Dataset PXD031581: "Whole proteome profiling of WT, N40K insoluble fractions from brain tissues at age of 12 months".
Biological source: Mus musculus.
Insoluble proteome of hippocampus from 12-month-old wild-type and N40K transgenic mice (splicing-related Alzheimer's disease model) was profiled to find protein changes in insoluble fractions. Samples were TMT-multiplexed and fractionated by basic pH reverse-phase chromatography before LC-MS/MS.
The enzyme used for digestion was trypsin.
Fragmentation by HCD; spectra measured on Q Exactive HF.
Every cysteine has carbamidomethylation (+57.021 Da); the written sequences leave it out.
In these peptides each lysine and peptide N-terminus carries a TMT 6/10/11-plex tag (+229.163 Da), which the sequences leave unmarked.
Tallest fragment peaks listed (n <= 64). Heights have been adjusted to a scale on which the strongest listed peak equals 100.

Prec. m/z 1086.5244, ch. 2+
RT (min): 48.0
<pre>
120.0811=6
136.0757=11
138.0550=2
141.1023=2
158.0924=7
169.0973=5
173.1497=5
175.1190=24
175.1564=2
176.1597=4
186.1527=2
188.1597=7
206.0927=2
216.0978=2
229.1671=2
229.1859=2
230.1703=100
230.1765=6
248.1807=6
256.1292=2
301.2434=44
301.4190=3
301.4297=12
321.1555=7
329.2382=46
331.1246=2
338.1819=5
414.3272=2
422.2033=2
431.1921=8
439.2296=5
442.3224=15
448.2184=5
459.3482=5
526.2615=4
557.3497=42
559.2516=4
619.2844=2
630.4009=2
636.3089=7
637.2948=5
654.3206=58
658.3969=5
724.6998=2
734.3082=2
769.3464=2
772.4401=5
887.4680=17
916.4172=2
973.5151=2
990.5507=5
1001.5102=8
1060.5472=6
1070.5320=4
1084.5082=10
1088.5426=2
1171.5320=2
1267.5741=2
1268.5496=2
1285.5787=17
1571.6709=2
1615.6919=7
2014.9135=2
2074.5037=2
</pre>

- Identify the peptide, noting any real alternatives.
  VLDTNDNSPAFDQSTYR
Assignment confidence: secure, 99%

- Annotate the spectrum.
  175.1190: y1
338.1819: y2
439.2296: y3
526.2615: y4
654.3206: y5
769.3464: y6
916.4172: y7
1084.5082: y9
1171.5320: y10
1285.5787: y11
1615.6919: y14
329.2382: b1
442.3224: b2
557.3497: b3
658.3969: b4
772.4401: b5
887.4680: b6
1001.5102: b7
1088.5426: b8
158.0924: y1-NH3
321.1555: y2-NH3
422.2033: y3-NH3
636.3089: y5-H2O
637.2948: y5-NH3
1267.5741: y11-H2O
1268.5496: y11-NH3
1070.5320: b8-H2O
301.2434: a1
414.3272: a2
630.4009: a4
973.5151: a7
1060.5472: a8
141.1023: PA-CO internal
169.0973: PA internal
216.0978: TN internal
256.1292: SPA internal
331.1246: DTN internal
431.1921: PAFD internal
559.2516: PAFDQ internal
120.0811: immonium F
136.0757: immonium Y
230.1703: intact tag

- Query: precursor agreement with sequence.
  Against the calculated m/z of 1086.5240, the error is +0.4 ppm.

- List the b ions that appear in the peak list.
  b1, b2, b3, b4, b5, b6, b7 and b8.

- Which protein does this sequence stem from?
  Protocadherin alpha C2 (Pcdhac2, Q91Y09), residues 246 to 262.

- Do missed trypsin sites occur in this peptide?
  Zero.